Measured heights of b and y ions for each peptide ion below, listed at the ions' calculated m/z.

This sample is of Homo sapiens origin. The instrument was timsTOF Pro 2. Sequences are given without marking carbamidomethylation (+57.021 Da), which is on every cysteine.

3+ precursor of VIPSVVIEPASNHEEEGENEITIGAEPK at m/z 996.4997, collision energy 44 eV
244.1656	736	y2
373.2082	902	y3
397.2445	291	b4
496.3130	305	b5
501.2668	319	y5
595.3813	888	b6
614.3508	569	y6
715.3985	597	y7
828.4825	347	y8
837.5081	291	b8
891.4130	652	y16++
1075.9955	680	y20++
1140.5167	694	y21++
1197.0588	166	y22++
1246.5930	652	y23++
1257.6321	680	y12
1388.1696	999	y26++

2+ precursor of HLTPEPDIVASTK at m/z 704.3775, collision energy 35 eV
248.1605	137	y2
251.1503	993	b2
335.1925	337	y3
352.1979	999	b3
406.2296	493	y4
505.2980	312	y5
578.2933	368	b5
618.3821	418	y6
733.4091	162	y7
790.3730	431	b7
830.4618	287	y8
903.4570	387	b8
959.5044	269	y9
1056.5571	487	y10
1157.6049	375	y11
1261.6423	312	b12
1270.6890	231	y12

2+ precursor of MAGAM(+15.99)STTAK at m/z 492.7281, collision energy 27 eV
260.1064	837	b3
319.1976	837	y3
331.1435	302	b4
420.2453	593	y4
507.2773	697	y5
565.2109	116	b6
654.3127	616	y6
725.3498	116	y7
782.3713	999	y8
838.3434	639	b9
853.4084	697	y9

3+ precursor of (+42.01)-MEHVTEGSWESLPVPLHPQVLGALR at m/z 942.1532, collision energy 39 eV
288.2030	280	y2
416.2616	229	y4
427.2664	140	y8++
440.1598	509	b3
495.7958	293	y9++
529.3456	299	y5
539.2283	694	b4
550.2293	350	b9++
552.3378	388	y10++
600.8642	999	y11++
614.7506	356	b10++
628.4141	146	y6
640.2759	910	b5
650.3984	305	y12++
658.2666	420	b11++
698.9248	522	y13++
714.8087	331	b12++
755.4669	344	y14++
756.4727	134	y7
763.3350	299	b13++
769.3185	382	b6
798.9828	267	y15++
826.3400	76	b7
853.5254	516	y8
863.5042	242	y16++
913.3720	146	b8
956.5438	356	y17++
986.4671	337	b17++
990.5844	293	y9
1000.0598	153	y18++
1028.5706	305	y19++
1093.0918	299	y20++
1099.4513	350	b9
1143.6157	286	y21++
1193.1499	64	y22++
1200.7212	331	y11
1228.4939	64	b10

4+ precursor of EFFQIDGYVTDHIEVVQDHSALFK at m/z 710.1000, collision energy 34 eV
277.1183	318	b2
294.1812	400	y2
351.7003	463	y6++
407.2653	91	y3
424.1867	536	b3
473.2431	463	y8++
522.7773	736	y9++
552.2453	91	b4
565.3344	254	y5
572.3115	245	y10++
636.8328	481	y11++
665.3293	254	b5
702.3933	354	y6
761.9042	400	y13++
817.4203	218	y7
819.4177	436	y14++
869.9416	999	y15++
919.4758	136	y16++
945.4789	390	y8
1029.5182	263	y18++
1044.5472	91	y9
1087.0316	318	y19++
1143.5737	545	y20++
1272.6583	227	y11
1354.6714	100	y23++

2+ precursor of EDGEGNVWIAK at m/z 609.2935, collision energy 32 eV
218.1499	315	y2
245.0768	794	b2
302.0983	739	b3
331.2340	671	y3
431.1409	575	b4
517.3133	931	y4
616.3817	999	y5
701.2737	329	b7
730.4246	383	y6
787.4461	643	y7
916.4887	534	y8
973.5101	383	y9
1088.5371	205	y10

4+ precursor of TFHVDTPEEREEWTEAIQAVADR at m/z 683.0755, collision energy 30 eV
243.1290	221	b4++
290.1459	127	y2
330.1772	363	y6++
361.1830	288	y3
386.1823	174	b3
386.7192	273	y7++
399.6927	108	b7++
422.2378	127	y8++
460.2514	400	y4
485.2507	226	b4
531.2885	787	y5
600.2776	259	b5
659.3471	999	y6
701.3253	127	b6
735.8284	410	b12++
772.4312	368	y7
828.8681	184	b13++
843.4683	47	y8
879.3919	269	b14++
943.9132	339	b15++
979.4318	655	b16++
1035.9738	52	b17++
1056.4633	94	b9
1135.5216	57	b19++
1220.5745	165	b21++

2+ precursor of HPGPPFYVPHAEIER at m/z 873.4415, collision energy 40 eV
235.1190	599	b2
304.1616	710	y2
546.2882	533	y4
754.3842	488	y6
796.3777	533	b7
851.4370	866	y7
895.4461	999	b8
950.5054	932	y8
1454.7427	511	y12

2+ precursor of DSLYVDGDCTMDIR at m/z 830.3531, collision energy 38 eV
288.2030	410	y2
316.1503	777	b3
403.2299	589	y3
479.2137	999	b4
534.2704	324	y4
578.2820	871	b5
635.3181	427	y5
693.3090	359	b6
795.3488	640	y6
910.3757	213	y7
967.3972	862	y8
1082.4241	470	y9
1181.4926	205	y10
1344.5559	188	y11

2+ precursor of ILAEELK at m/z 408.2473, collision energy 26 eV
227.1754	525	b2
389.2395	103	y3
427.2551	340	b4
518.2820	391	y4
556.2977	566	b5
589.3192	999	y5
702.4033	494	y6

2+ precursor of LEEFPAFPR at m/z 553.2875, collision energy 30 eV
243.1339	491	b2
272.1717	229	y2
372.1765	268	b3
419.2401	306	y3
490.2773	55	y4
519.2449	213	b4
587.3300	999	y5
734.3984	289	y6
863.4410	289	y7
992.4836	229	y8

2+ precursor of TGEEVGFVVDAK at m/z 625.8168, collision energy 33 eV
218.1499	114	y2
288.1190	371	b3
333.1768	320	y3
417.1616	417	b4
432.2453	194	y4
516.2300	257	b5
531.3137	232	y5
573.2515	89	b6
678.3821	156	y6
735.4036	999	y7
834.4720	400	y8
963.5146	122	y9
1092.5571	42	y10
1149.5786	51	y11